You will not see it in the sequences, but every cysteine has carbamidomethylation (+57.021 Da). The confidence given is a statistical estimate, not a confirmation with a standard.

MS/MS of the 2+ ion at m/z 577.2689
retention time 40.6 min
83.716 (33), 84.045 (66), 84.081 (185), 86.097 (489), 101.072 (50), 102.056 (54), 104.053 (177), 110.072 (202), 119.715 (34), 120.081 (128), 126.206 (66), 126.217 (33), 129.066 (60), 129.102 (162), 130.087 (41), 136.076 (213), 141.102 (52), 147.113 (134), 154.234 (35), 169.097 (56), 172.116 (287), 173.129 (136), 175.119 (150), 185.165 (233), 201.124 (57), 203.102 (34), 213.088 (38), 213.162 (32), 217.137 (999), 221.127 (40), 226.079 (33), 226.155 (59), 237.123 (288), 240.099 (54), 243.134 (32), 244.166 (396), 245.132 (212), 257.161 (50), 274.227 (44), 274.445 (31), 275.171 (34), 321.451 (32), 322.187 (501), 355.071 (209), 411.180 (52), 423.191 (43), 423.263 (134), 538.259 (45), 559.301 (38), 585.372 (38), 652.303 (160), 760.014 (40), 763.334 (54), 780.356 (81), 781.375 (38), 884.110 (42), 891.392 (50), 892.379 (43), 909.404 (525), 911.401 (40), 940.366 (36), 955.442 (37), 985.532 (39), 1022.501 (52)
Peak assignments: 175.119 [y1], 322.187 [y2], 538.259 [y4], 652.303 [y5], 780.356 [y6], 909.404 [y7], 1022.501 [y8], 245.132 [b2], 763.334 [y6-NH3], 891.392 [y7-H2O], 892.379 [y7-NH3], 217.137 [a2], 243.134 [internal-IE], 84.045 [Imm-E-H2O], 86.097 [Imm-L/I], 101.072 [Imm-Q], 102.056 [Imm-E], 104.053 [Imm-M], 120.081 [Imm-F]
Peptide: MIEQNTDFR
How sure: high
Calculated monoisotopic mass: 1152.5234 Da
Error: -0.1 ppm
Explained intensity: 49%
Bonds covered: 7 of 8
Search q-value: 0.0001
Source protein: Golgi complex-localized glycoprotein 1, isoform B (Glg1, M9PIG4)
Neutral mass: 1152.523 Da

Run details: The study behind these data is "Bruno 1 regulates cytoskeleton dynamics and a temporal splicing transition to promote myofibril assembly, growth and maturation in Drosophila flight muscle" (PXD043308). Sample: Drosophila melanogaster. Conditions of this sample: material: flight muscle. The protein sample was treated with trypsin for digestion. Instrument: Q Exactive HF, HCD.